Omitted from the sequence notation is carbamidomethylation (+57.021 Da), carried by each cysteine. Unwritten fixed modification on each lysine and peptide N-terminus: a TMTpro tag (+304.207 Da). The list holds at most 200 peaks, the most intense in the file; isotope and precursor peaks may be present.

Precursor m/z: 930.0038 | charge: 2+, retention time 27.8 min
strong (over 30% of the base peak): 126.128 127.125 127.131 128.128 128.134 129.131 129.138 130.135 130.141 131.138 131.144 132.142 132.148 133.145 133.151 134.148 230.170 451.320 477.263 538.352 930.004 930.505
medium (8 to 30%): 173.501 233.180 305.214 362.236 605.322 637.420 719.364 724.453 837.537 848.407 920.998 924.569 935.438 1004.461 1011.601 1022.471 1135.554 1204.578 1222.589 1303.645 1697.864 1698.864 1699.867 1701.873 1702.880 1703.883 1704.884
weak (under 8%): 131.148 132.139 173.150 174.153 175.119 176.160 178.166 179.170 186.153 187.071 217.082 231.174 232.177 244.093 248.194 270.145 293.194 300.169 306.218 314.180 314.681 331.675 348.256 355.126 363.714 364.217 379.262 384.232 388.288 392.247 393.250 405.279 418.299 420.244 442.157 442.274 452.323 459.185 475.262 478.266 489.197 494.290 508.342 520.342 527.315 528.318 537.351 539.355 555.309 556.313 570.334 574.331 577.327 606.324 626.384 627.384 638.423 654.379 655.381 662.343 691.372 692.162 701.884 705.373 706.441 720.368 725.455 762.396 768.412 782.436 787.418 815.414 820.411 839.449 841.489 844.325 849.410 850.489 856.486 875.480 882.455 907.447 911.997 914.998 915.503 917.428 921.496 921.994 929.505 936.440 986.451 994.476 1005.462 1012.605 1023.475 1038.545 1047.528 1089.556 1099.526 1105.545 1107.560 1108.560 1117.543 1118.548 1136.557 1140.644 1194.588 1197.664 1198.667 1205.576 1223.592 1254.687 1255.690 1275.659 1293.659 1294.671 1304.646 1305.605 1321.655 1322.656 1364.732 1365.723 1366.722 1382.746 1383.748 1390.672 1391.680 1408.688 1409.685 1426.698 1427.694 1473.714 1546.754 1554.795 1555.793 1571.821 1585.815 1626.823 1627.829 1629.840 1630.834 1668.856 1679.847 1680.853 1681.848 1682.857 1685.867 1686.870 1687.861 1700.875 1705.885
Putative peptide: GDQGGESSLSVSK
Posterior probability: 99%
Mods: only the fixed ones
Formula: C65[13C]14H133N17[15N]4O29
Monoisotopic mass: 1857.9929 Da
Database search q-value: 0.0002
Protein's organism: Rattus norvegicus
Precursor neutral mass: 1857.993 Da
Order not fixed by the main ion series: none
Fragment annotation: 451.32: y1 | 538.35: y2 | 637.42: y3 | 724.45: y4 | 837.54: y5 | 924.57: y6 | 1011.60: y7 | 1140.64: y8 | 1197.66: y9 | 1254.69: y10 | 1382.75: y11 | 362.24: b1 | 477.26: b2 | 605.32: b3 | 662.34: b4 | 719.36: b5 | 848.41: b6 | 935.44: b7 | 1022.47: b8 | 1135.55: b9 | 1222.59: b10 | 1321.66: b11 | 1408.69: b12 | 520.34: y2-18 | 706.44: y4-18 | 1364.73: y11-18 | 1365.72: y11-17 | 917.43: b7-18 | 1004.46: b8-18 | 1117.54: b9-18 | 1204.58: b10-18 | 1303.65: b11-18 | 1390.67: b12-18 | 577.33: a3 | 691.37: a5 | 820.41: a6 | 907.45: a7 | 994.48: a8 | 1107.56: a9 | 1194.59: a10 | 1293.66: a11 | 921.00: precursor-18(2+) | 930.00: precursor(2+) | 187.07: internal GE | 217.08: internal ES | 244.09: internal DQ | 305.21: intact tag | 126.13: reporter | 127.13: reporter | 127.13: reporter | 128.13: reporter | 128.13: reporter | 129.13: reporter | 129.14: reporter | 130.14: reporter | 130.14: reporter | 131.14: reporter | 131.14: reporter | 131.15: reporter | 132.14: reporter | 132.14: reporter | 132.15: reporter | 133.15: reporter | 133.15: reporter | 134.15: reporter | 306.22: intact tag iso1 | 452.32: y1 iso1 | 478.27: b2 iso1 | 539.36: y2 iso1 | 606.32: b3 iso1 | 638.42: y3 iso1 | 720.37: b5 iso1 | 725.46: y4 iso1 | 849.41: b6 iso1 | 921.50: precursor-18(2+) iso1 | 921.99: precursor-18(2+) iso2 | 930.51: precursor(2+) iso1 | 936.44: b7 iso1 | 1005.46: b8-18 iso1 | 1012.61: y7 iso1 | 1023.48: b8 iso1 | 1108.56: a9 iso1 | 1118.55: b9-18 iso1 | 1136.56: b9 iso1 | 1198.67: y9 iso1 | 1205.58: b10-18 iso1 | 1223.59: b10 iso1 | 1255.69: y10 iso1 | 1294.67: a11 iso1 | 1304.65: b11-18 iso1 | 1322.66: b11 iso1 | 1366.72: y11-17 iso1 | 1383.75: y11 iso1 | 1391.68: b12-18 iso1 | 1409.69: b12 iso1

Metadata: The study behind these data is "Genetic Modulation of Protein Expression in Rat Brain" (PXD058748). The sample was obtained from Rattus norvegicus. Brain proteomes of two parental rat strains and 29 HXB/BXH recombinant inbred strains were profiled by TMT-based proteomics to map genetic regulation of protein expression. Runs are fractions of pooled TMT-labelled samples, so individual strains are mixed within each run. Sample conditions: material: whole brain. Proteins were digested with trypsin. Measured on Orbitrap Fusion (HCD).